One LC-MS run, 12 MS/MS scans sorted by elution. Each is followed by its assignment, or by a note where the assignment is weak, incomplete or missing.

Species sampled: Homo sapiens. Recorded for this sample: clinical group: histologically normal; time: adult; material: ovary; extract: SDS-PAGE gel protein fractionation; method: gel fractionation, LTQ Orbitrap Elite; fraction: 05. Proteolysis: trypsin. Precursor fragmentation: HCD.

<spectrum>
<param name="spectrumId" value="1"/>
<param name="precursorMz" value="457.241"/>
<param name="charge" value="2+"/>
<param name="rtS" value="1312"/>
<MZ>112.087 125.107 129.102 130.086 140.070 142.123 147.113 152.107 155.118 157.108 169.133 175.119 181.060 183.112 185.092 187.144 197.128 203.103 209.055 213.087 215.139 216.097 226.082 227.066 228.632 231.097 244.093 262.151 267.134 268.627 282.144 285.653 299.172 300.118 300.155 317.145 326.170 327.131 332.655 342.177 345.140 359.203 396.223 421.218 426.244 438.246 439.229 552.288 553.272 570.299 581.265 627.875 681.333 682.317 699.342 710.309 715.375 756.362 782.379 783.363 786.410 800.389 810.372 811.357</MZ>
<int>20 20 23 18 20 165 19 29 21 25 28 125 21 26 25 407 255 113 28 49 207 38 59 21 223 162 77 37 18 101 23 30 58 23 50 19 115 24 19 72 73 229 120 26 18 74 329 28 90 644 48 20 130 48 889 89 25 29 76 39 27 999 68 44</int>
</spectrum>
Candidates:
1. ITENPPSR	confident
Peak identities:
- 112.087: imm. R-17
- 157.108: y(1)-18
- 175.119: y(1)
- 185.092: PS internal
- 187.144: a(2)
- 197.128: b(2)-18
- 203.103: TE-28 internal
- 213.087: TE-18 internal
- 215.139: b(2)
- 216.097: EN-28 internal
- 226.082: EN-18 internal
- 228.632: y(4)(2+)
- 231.097: TE internal
- 244.093: EN internal
- 262.151: y(2)
- 282.144: PPS internal
- 285.653: y(5)(2+)
- 326.170: b(3)-18
- 327.131: TEN-18 internal
- 342.177: y(3)-17
- 345.140: TEN internal
- 359.203: y(3)
- 438.246: y(4)-18
- 439.229: y(4)-17
- 552.288: y(5)-18
- 553.272: y(5)-17
- 570.299: y(5)
- 681.333: y(6)-18
- 682.317: y(6)-17
- 699.342: y(6)
- 782.379: y(7)-18
- 783.363: y(7)-17
- 800.389: y(7)

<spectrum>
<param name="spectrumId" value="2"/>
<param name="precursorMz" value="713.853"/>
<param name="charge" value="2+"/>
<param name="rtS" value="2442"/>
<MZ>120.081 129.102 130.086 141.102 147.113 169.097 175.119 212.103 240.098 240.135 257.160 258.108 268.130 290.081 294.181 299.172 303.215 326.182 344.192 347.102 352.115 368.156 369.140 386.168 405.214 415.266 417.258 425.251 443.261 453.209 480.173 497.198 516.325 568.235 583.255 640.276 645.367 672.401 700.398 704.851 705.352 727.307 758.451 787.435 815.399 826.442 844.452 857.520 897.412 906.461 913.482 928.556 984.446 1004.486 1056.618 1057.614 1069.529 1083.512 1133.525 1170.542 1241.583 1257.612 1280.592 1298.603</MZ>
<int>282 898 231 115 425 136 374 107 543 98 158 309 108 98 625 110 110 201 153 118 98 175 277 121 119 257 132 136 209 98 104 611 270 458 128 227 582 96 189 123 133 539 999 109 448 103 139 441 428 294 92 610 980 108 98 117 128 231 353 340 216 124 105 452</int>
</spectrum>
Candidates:
1. KGASVSGLSGC[Carbamidomethyl]EFK	confident
Peak identities:
- 120.081: imm. F
- 129.102: y(1)-18
- 130.086: y(1)-17
- 147.113: y(1)
- 169.097: b(2)-17
- 240.135: b(3)-17
- 257.160: b(3)
- 290.081: C[Carbamidomethyl]E internal
- 294.181: y(2)
- 326.182: b(4)-18
- 344.192: b(4)
- 347.102: GC[Carbamidomethyl]E internal
- 405.214: y(3)-18
- 415.266: a(5)
- 425.251: b(5)-18
- 443.261: b(5)
- 583.255: y(4)
- 640.276: y(5)
- 672.401: a(8)
- 700.398: b(8)
- 704.851: parent-18(2+)
- 705.352: parent-18(2+) 13C
- 727.307: y(6)
- 787.435: b(9)
- 826.442: b(10)-18
- 844.452: b(10)
- 897.412: y(8)
- 984.446: y(9)
- 1004.486: b(11)
- 1083.512: y(10)
- 1133.525: b(12)
- 1170.542: y(11)
- 1241.583: y(12)
- 1280.592: b(13)
- 1298.603: y(13)

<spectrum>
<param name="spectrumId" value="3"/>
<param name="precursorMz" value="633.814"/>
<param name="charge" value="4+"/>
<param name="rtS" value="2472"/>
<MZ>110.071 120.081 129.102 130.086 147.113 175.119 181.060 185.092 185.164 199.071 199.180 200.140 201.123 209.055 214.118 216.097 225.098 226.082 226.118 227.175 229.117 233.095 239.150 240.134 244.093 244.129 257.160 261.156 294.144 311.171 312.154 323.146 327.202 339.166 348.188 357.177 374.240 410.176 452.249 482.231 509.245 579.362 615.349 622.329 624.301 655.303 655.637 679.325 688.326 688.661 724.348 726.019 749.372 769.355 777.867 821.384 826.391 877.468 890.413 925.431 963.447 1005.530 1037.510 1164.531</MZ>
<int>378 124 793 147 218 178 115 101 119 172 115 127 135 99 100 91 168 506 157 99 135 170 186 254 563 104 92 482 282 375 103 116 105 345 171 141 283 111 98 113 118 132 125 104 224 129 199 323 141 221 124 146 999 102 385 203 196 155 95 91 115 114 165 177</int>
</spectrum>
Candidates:
1. ENILVNAHSPGHVSNHFTTESNK	confident
Peak identities:
- 110.071: imm. H
- 120.081: imm. F
- 129.102: y(1)-18
- 130.086: y(1)-17
- 147.113: y(1)
- 185.092: SP internal
- 199.180: IL-28 internal
- 214.118: VN internal
- 216.097: a(2)
- 225.098: HS internal
- 226.082: b(2)-18
- 227.175: IL internal
- 244.093: b(2)
- 244.129: y(2)-17
- 261.156: y(2)
- 323.146: NAH internal
- 327.202: LVN internal
- 339.166: b(3)-18
- 348.188: y(3)
- 357.177: b(3)
- 410.176: NAHS internal
- 452.249: b(4)-18
- 482.231: y(8)(2+)
- 655.303: y(18)(3+)
- 655.637: y(18)(3+) 13C
- 679.325: y(6)
- 688.326: y(19)(3+)
- 688.661: y(19)(3+) 13C
- 726.019: y(20)(3+)
- 769.355: y(14)-17(2+)
- 777.867: y(14)(2+)
- 821.384: y(15)(2+)
- 826.391: y(7)
- 925.431: y(17)(2+)
- 963.447: y(8)
- 1164.531: y(10)

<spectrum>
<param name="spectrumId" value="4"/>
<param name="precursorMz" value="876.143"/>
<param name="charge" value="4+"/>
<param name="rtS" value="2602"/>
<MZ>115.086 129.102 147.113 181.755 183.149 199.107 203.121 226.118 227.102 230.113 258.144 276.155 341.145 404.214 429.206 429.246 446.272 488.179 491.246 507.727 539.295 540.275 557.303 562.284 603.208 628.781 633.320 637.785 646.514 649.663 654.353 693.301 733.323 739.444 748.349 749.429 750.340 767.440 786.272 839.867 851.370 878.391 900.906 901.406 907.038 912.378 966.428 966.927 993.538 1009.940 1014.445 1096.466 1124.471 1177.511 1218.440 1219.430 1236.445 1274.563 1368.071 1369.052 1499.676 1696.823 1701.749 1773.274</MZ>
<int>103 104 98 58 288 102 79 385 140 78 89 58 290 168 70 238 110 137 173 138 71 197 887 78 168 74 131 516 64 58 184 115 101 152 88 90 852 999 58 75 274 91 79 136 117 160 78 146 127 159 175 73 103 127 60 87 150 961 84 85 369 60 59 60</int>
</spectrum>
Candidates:
1. KASAAQPIPENM[Oxidation]DNSMVSDPQPYHEDAASGAEK	confident
Peak identities:
- 129.102: y(1)-18
- 147.113: y(1)
- 199.107: PE-28 internal
- 226.118: QP internal
- 227.102: PE internal
- 230.113: ASA internal
- 258.144: y(2)-18
- 276.155: y(2)
- 341.145: PEN internal
- 404.214: y(4)
- 429.246: b(5)
- 488.179: PENM[Oxidation] internal
- 491.246: y(5)
- 507.727: y(10)(2+)
- 539.295: b(6)-18
- 540.275: b(6)-17
- 557.303: b(6)
- 562.284: y(6)
- 603.208: PENM[Oxidation]D internal
- 628.781: y(12)-18(2+)
- 633.320: y(7)
- 637.785: y(12)(2+)
- 654.353: b(7)
- 693.301: y(13)-17(2+)
- 739.444: a(8)
- 748.349: y(8)
- 749.429: b(8)-18
- 750.340: y(14)(2+)
- 767.440: b(8)
- 912.378: y(25)(3+)
- 966.428: y(18)(2+)
- 966.927: y(18)(2+) 13C
- 993.538: b(10)
- 1009.940: y(19)(2+)
- 1014.445: y(10)
- 1124.471: y(21)(2+)
- 1177.511: y(11)
- 1274.563: y(12)
- 1368.071: y(25)(2+)
- 1499.676: y(14)
- 1701.749: b(16)

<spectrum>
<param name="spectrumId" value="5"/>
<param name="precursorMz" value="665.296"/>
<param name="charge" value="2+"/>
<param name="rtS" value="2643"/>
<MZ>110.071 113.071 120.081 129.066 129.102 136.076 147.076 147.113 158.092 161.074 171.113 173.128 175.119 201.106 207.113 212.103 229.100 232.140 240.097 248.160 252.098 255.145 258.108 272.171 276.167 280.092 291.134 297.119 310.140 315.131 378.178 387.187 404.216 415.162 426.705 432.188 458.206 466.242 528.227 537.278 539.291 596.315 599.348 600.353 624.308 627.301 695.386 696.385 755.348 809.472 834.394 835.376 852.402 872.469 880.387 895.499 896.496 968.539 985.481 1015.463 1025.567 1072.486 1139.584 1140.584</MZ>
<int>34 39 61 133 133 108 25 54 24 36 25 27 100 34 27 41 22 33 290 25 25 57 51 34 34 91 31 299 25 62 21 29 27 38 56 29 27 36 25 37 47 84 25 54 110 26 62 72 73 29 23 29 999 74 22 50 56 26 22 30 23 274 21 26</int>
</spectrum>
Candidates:
1. [Acetyl]-SQGYPMSAAYGR	confident
Peak identities:
- 136.076: imm. Y
- 158.092: y(1)-17
- 175.119: y(1)
- 201.106: PM-28 internal
- 229.100: PM internal
- 232.140: y(2)
- 240.097: b(2)-18
- 258.108: b(2)
- 297.119: b(3)-18
- 315.131: b(3)
- 378.178: y(7)(2+)
- 426.705: y(8)(2+)
- 458.206: PMSAA internal
- 466.242: y(4)
- 537.278: y(5)
- 624.308: y(6)
- 755.348: y(7)
- 834.394: y(8)-18
- 835.376: y(8)-17
- 852.402: y(8)
- 1015.463: y(9)
- 1072.486: y(10)

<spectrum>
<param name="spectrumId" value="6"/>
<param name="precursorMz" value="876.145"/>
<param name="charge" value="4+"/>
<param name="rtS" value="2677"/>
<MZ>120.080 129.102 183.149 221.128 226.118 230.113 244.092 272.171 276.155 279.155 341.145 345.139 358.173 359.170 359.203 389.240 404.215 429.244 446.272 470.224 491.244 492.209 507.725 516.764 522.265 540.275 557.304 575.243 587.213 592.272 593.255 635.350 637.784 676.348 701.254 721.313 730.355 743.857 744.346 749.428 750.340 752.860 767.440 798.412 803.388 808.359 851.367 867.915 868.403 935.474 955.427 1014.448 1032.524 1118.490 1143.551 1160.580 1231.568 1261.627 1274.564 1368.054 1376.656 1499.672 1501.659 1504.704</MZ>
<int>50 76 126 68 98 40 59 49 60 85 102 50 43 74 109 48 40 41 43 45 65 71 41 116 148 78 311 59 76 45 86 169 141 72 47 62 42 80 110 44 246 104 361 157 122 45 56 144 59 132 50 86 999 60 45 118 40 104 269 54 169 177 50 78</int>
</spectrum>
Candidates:
1. KASAAQPIPENM[Oxidation]DNSMVSDPQPYHEDAASGAEK	tentative
2. KASAAQPIPENMDNSM[Oxidation]VSDPQPYHEDAASGAEK	tentative
Peak identities under the best match:
- 129.102: y(1)-18
- 230.113: ASA internal
- 276.155: y(2)
- 279.155: b(6)(2+)
- 341.145: PEN internal
- 345.139: DAAS internal
- 358.173: SAAQ internal
- 404.215: y(4)
- 429.244: b(5)
- 491.244: y(5)
- 507.725: y(10)(2+)
- 540.275: b(6)-17
- 557.304: b(6)
- 637.784: y(12)(2+)
- 749.428: b(8)-18
- 750.340: y(14)(2+)
- 767.440: b(8)
- 1014.448: y(10)
- 1274.564: y(12)
- 1368.054: y(25)(2+)
- 1499.672: y(14)

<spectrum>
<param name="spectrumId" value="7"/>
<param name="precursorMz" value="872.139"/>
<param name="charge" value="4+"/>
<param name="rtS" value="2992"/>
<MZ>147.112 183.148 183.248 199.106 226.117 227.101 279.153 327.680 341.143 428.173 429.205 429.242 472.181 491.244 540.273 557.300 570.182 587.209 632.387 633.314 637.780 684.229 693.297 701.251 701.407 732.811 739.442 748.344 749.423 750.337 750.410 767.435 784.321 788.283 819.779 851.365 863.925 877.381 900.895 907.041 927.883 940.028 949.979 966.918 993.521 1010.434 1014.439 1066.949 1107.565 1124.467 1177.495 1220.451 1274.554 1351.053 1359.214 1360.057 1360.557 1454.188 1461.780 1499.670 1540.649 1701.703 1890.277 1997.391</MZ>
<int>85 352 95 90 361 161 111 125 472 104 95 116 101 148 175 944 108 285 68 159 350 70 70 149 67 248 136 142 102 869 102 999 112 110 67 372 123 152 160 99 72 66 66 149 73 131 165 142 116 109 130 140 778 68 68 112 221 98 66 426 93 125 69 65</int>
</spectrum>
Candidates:
1. KASAAQPIPENMDNSMVSDPQPYHEDAASGAEK	confident
Peak identities:
- 147.112: y(1)
- 199.106: PE-28 internal
- 226.117: QP internal
- 227.101: PE internal
- 279.153: b(6)(2+)
- 327.680: b(7)(2+)
- 341.143: PEN internal
- 428.173: SDPQ internal
- 429.242: b(5)
- 472.181: PENM internal
- 491.244: y(5)
- 540.273: b(6)-17
- 557.300: b(6)
- 587.209: PENMD internal
- 633.314: y(7)
- 637.780: y(12)(2+)
- 693.297: y(13)-17(2+)
- 701.251: PENMDN internal
- 739.442: a(8)
- 748.344: y(8)
- 749.423: b(8)-18
- 750.337: y(14)(2+)
- 750.410: b(8)-17
- 767.435: b(8)
- 851.365: y(16)(2+)
- 877.381: y(9)
- 900.895: y(17)(2+)
- 907.041: y(25)(3+)
- 993.521: b(10)
- 1014.439: y(10)
- 1066.949: y(20)(2+)
- 1107.565: b(11)
- 1124.467: y(21)(2+)
- 1177.495: y(11)
- 1274.554: y(12)
- 1351.053: y(25)-18(2+)
- 1360.057: y(25)(2+)
- 1360.557: y(25)(2+) 13C
- 1499.670: y(14)
- 1701.703: y(16)

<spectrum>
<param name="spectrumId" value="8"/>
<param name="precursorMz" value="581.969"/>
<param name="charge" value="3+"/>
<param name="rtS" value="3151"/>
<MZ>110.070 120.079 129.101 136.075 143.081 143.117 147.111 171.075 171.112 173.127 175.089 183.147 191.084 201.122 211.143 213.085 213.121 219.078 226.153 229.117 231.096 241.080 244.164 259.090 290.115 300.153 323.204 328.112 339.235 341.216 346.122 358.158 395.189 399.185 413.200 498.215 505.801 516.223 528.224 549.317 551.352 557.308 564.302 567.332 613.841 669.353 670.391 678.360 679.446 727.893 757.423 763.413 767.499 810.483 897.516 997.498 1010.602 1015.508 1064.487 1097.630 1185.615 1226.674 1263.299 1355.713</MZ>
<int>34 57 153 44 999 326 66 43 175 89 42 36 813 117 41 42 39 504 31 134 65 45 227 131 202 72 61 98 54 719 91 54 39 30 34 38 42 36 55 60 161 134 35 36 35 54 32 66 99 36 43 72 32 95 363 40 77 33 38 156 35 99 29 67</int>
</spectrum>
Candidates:
1. SMAVEESISMKPLPPK	confident
Peak identities:
- 129.101: y(1)-18
- 147.111: y(1)
- 171.112: y(3)(2+)
- 173.127: SI-28 internal
- 183.147: PL-28 internal
- 191.084: a(2)
- 201.122: SI internal
- 211.143: PL internal
- 219.078: b(2)
- 226.153: y(2)-18
- 229.117: VE internal
- 231.096: EE-28 internal
- 241.080: EE-18 internal
- 244.164: y(2)
- 259.090: EE internal
- 290.115: b(3)
- 300.153: AVE internal
- 323.204: y(3)-18
- 328.112: EES-18 internal
- 339.235: KPL internal
- 341.216: y(3)
- 346.122: EES internal
- 358.158: VEE internal
- 505.801: y(9)(2+)
- 549.317: y(10)(2+)
- 551.352: y(5)
- 613.841: y(11)(2+)
- 669.353: y(12)-18(2+)
- 678.360: y(12)(2+)
- 679.446: y(6)
- 727.893: y(13)(2+)
- 763.413: y(14)(2+)
- 810.483: y(7)
- 897.516: y(8)
- 1010.602: y(9)
- 1097.630: y(10)
- 1226.674: y(11)
- 1355.713: y(12)

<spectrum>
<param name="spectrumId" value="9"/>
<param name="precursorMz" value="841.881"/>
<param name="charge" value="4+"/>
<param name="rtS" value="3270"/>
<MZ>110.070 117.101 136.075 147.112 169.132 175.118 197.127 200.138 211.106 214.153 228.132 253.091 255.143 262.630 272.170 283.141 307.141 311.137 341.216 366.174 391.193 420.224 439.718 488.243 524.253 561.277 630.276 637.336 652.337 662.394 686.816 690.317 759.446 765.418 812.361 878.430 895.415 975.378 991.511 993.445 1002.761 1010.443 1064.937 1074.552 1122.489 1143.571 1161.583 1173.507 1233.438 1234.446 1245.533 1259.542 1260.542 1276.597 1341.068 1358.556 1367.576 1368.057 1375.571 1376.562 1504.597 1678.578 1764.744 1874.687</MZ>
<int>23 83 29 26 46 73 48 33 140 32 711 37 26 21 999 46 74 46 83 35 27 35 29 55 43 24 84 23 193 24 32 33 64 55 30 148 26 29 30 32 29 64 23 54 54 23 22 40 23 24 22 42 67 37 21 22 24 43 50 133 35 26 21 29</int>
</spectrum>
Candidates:
1. VQIPVSRPDPEPVSDNEEDSYDEEIHDPR via the M+1 peak	fairly confident
Peak identities:
- 110.070: imm. H
- 136.075: imm. Y
- 169.132: PV-28 internal
- 175.118: y(1)
- 197.127: PV internal
- 200.138: a(2)
- 211.106: b(2)-17
- 228.132: b(2)
- 253.091: HD internal
- 255.143: y(2)-17
- 262.630: y(4)(2+)
- 272.170: y(2)
- 341.216: b(3)
- 366.174: IHD internal
- 524.253: y(4)
- 637.336: y(5)
- 652.337: PVSRPD internal
- 895.415: y(7)
- 975.378: y(16)(2+)
- 1010.443: y(8)
- 1173.507: y(9)
- 1260.542: y(10)
- 1375.571: y(11)
- 1504.597: y(12)

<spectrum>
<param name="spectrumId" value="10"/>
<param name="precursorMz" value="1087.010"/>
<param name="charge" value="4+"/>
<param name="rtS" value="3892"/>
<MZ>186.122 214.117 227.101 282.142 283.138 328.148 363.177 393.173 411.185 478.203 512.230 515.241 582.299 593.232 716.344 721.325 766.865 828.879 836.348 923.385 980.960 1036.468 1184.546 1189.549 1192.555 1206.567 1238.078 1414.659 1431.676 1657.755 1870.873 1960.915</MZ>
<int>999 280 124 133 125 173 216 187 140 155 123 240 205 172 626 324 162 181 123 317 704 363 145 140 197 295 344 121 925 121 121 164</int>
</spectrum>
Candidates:
1. NVPFSHLSLEKDNMEQPTTSQPETTTPQGLLSDKDDMGR via the M+1 peak	tentative
2. NVPFSHLSLEKDN[Deamidated]MEQPTTSQPETTTPQGLLSDKDDMGR	doubtful
3. NVPFSHLSLEKDNMEQ[Deamidated]PTTSQPETTTPQGLLSDKDDMGR	doubtful
Peak identities under the best match:
- 186.122: a(2)
- 214.117: b(2)
- 227.101: PE internal
- 283.138: PQG internal
- 328.148: PET internal
- 363.177: y(3)
- 478.203: y(4)
- 515.241: PTTSQ internal
- 582.299: PFSHL internal
- 593.232: y(5)
- 716.344: y(13)(2+)
- 721.325: y(6)
- 766.865: y(14)(2+)
- 836.348: y(7)
- 923.385: y(8)
- 980.960: y(18)(2+)
- 1036.468: y(9)
- 1189.549: y(22)(2+)
- 1192.555: b(21)(2+)
- 1206.567: y(11)
- 1238.078: y(23)(2+)
- 1414.659: y(13)-17
- 1431.676: y(13)
- 1960.915: y(18)

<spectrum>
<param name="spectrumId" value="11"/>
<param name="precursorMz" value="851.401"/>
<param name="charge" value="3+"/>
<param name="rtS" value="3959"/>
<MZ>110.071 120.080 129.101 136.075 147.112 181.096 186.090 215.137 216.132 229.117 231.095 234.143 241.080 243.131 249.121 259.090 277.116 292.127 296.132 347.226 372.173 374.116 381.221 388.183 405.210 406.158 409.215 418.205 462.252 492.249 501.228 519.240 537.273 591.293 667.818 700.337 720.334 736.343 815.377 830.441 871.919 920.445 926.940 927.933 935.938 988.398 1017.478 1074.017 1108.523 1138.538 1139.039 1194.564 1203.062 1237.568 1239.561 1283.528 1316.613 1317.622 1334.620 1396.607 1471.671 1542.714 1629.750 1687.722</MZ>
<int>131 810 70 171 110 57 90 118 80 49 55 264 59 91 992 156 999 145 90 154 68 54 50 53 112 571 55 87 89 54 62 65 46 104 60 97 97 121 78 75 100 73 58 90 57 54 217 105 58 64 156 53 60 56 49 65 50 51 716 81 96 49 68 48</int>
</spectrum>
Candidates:
1. FEELYQLSAHPESTTVEEDISK	confident
Peak identities:
- 110.071: imm. H
- 120.080: imm. F
- 129.101: y(1)-18
- 136.075: imm. Y
- 147.112: y(1)
- 215.137: EL-28 internal
- 216.132: y(2)-18
- 229.117: VE internal
- 231.095: EE-28 internal
- 234.143: y(2)
- 241.080: EE-18 internal
- 243.131: EL internal
- 249.121: a(2)
- 259.090: EE internal
- 277.116: b(2)
- 292.127: YQ internal
- 296.132: SAH internal
- 347.226: y(3)
- 372.173: EEL internal
- 374.116: EED internal
- 405.210: LYQ internal
- 406.158: b(3)
- 409.215: LSAH internal
- 462.252: y(4)
- 501.228: b(4)-18
- 519.240: b(4)
- 591.293: y(5)
- 667.818: y(12)(2+)
- 720.334: y(6)
- 736.343: y(13)(2+)
- 815.377: y(15)(2+)
- 871.919: y(16)(2+)
- 920.445: y(8)
- 926.940: y(17)-18(2+)
- 935.938: y(17)(2+)
- 1017.478: y(18)(2+)
- 1074.017: y(19)(2+)
- 1108.523: y(10)
- 1138.538: y(20)(2+)
- 1139.039: y(20)(2+) 13C
- 1203.062: y(21)(2+)
- 1237.568: y(11)
- 1316.613: y(12)-18
- 1317.622: y(12)-18 13C
- 1334.620: y(12)
- 1471.671: y(13)
- 1542.714: y(14)
- 1629.750: y(15)

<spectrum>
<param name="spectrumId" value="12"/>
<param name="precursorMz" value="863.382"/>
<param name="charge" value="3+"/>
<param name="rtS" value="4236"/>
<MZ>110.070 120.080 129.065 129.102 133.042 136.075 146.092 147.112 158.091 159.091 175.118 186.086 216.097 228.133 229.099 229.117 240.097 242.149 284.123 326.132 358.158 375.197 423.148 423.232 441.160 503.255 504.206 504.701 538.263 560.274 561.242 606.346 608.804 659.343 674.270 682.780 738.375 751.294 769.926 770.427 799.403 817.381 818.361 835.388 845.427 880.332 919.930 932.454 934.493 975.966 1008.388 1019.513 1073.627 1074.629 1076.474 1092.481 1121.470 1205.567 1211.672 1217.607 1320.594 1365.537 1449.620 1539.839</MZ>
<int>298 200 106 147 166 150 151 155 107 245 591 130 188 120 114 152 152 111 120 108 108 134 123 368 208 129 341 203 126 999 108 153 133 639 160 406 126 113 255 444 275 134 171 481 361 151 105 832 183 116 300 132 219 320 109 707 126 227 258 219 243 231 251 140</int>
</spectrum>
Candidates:
1. QQNTC[Carbamidomethyl]HQQLEDLC[Carbamidomethyl]SWVGQAER via the M+1 peak	leaning
2. QQNTC[Carbamidomethyl]HQ[Deamidated]QLEDLC[Carbamidomethyl]SWVGQAER	doubtful
3. QQNTC[Carbamidomethyl]HQQ[Deamidated]LEDLC[Carbamidomethyl]SWVGQAER	doubtful
Peak identities under the best match:
- 110.070: imm. H
- 133.042: imm. C(cam)
- 158.091: y(1)-17
- 159.091: imm. W
- 175.118: y(1)
- 186.086: GQ internal
- 216.097: NT internal
- 229.117: DL internal
- 240.097: b(2)-17
- 242.149: QL internal
- 358.158: LED internal
- 375.197: y(3)
- 503.255: y(4)
- 504.206: b(8)-18(2+)
- 504.701: b(8)-17(2+)
- 560.274: y(5)
- 561.242: b(9)-17(2+)
- 659.343: y(6)
- 682.780: b(11)-18(2+)
- 751.294: b(6)-18
- 845.427: y(7)
- 880.332: b(7)-17
- 932.454: y(8)
- 1008.388: b(8)-17
- 1092.481: y(9)
- 1121.470: b(9)-17
- 1205.567: y(10)
- 1320.594: y(11)
- 1365.537: b(11)-17